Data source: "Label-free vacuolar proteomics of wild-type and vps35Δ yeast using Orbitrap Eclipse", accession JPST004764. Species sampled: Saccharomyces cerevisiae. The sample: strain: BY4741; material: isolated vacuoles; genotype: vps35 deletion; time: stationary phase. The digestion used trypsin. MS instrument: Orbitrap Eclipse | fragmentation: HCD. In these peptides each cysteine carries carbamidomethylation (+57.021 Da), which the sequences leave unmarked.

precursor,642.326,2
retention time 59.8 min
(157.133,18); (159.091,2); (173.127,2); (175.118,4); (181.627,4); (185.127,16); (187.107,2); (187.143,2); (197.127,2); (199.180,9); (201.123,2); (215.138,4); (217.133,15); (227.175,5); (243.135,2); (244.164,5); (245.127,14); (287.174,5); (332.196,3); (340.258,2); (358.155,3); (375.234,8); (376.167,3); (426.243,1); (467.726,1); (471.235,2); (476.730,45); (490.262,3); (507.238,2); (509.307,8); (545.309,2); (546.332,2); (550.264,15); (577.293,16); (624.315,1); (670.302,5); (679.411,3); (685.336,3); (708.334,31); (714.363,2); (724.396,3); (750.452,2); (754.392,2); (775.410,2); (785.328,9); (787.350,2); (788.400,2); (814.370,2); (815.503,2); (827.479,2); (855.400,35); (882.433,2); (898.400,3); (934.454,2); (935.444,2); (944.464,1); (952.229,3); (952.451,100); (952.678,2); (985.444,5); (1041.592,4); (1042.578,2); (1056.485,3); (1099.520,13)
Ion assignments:
952.451  y8
476.730  y8^2
855.400  y7
708.334  y6
157.133  a2
185.127  b2
577.293  y5
217.133  int(FP-28)
550.264  y9^2
245.127  int(FP)
1099.520  y9
375.234  y3
175.118  y1
332.196  b3
490.262  y4
376.167  int(PFM)
173.127  int(SL-28)
201.123  int(SL)
467.726  y8-18^2
Shortlist: {"ALFPFMSDSLR": "confident, 99%"}
Elemental formula: C59H90N14O16S; Calculated mass: 1282.6380 Da; Matched intensity: 72%; Backbone bonds with an ion: 8 of 10; Species: Saccharomyces cerevisiae; Measured neutral mass: 1282.637 Da; Order taken from the database: A1-L2, S9-L10